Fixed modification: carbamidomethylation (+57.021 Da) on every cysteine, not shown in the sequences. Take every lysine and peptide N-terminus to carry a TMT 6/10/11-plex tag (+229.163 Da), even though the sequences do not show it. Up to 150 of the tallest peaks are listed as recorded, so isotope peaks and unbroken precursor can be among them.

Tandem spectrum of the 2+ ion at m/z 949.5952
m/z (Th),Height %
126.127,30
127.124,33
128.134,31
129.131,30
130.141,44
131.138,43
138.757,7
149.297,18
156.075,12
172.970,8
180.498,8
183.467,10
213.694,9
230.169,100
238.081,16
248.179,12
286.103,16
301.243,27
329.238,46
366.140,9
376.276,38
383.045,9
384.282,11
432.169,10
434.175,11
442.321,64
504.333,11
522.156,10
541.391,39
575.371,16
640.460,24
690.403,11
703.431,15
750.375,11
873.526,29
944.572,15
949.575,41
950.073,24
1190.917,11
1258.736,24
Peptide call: VLVVGSGIAGLGAAQK
Estimated confidence: 0.99
Also possible: none
PTMs: only the fixed ones
Precursor mass error: -0.4 ppm
Intensity explained: 70%
Explained peaks:
  230.169 intact tag
  442.321 b(2)+
  329.238 b(1)+
  130.141 reporter ion
  131.138 reporter ion
  541.391 b(3)+
  376.276 y(1)+
  127.124 reporter ion
  128.134 reporter ion
  129.131 reporter ion
  126.127 reporter ion
  873.526 y(7)+
  301.243 a(1)+
  640.460 b(4)+
  1258.736 y(12)+
  575.371 y(3)+
  944.572 y(8)+
  703.431 y(5)+
  504.333 y(2)+

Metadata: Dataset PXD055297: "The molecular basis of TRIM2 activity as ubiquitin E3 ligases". The study's record names Homo sapiens and Mus musculus. The study identifies ubiquitination substrates of the E3 ligase TRIM2 with ubiquitin-specific proximity labelling and TMT proteomics in transfected HEK293-T cells, maps TMEM106B ubiquitination sites and interactors, and profiles the full proteome of wild type versus TRIM2/TRIM3 double knockout mouse stem cell-derived neurons. Conditions of this sample: method: TMT isobaric labelling, high pH reversed-phase fractionation, nanoLC-MS/MS DDA; fraction: fraction 7. The sample was digested using trypsin. The peptide ions were fragmented by HCD.